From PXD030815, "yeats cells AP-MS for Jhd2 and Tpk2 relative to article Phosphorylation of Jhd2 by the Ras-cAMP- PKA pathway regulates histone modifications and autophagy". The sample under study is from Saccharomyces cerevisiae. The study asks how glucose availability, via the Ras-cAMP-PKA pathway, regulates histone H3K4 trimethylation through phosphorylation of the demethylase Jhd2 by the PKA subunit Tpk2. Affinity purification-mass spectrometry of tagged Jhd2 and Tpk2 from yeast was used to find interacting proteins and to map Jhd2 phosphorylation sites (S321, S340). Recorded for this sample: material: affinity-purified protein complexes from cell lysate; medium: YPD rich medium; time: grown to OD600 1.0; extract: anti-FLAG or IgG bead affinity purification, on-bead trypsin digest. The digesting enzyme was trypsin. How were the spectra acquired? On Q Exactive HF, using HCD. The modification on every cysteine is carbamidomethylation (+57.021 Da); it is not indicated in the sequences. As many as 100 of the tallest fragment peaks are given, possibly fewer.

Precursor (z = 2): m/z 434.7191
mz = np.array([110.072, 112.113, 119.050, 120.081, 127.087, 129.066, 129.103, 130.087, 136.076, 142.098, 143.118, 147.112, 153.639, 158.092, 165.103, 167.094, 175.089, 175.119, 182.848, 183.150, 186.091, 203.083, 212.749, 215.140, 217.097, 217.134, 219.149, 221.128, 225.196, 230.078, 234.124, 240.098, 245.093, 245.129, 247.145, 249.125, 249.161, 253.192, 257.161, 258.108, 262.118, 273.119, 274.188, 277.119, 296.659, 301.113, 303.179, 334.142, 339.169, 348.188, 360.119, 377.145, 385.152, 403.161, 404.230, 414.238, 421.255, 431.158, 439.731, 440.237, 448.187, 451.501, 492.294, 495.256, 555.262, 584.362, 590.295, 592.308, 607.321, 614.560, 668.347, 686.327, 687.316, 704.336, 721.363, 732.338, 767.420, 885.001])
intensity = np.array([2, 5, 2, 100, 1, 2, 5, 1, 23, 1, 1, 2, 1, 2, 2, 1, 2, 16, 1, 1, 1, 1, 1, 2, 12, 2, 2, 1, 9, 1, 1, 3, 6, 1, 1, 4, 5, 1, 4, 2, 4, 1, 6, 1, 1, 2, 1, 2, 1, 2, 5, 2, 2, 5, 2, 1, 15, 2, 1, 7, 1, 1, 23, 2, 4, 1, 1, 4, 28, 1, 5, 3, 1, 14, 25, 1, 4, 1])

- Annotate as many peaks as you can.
  175.119: y1 | 274.188: y2 | 421.255: y3 | 492.294: y4 | 607.321: y5 | 721.363: y6 | 262.118: b2 | 377.145: b3 | 448.187: b4 | 158.092: y1-NH3 | 257.161: y2-NH3 | 404.230: y3-NH3 | 590.295: y5-NH3 | 704.336: y6-NH3 | 245.093: b2-NH3 | 360.119: b3-NH3 | 431.158: b4-NH3 | 234.124: a2 | 219.149: internal FV-CO | 230.078: internal ND | 247.145: internal FV | 301.113: internal NDA | 334.142: internal DAF | 120.081: imm F

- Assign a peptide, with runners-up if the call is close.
  FNDAFVR (prob. 99%)

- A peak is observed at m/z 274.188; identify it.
  You are looking at y2 at m/z 274.188, which corresponds to the last 2 residues (VR), charge 1+.

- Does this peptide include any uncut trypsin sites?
  Zero missed sites.

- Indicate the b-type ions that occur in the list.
  b2, b3 and b4.

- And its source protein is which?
  Histone demethylase JHD2 (JHD2, P47156), residues 577 to 583.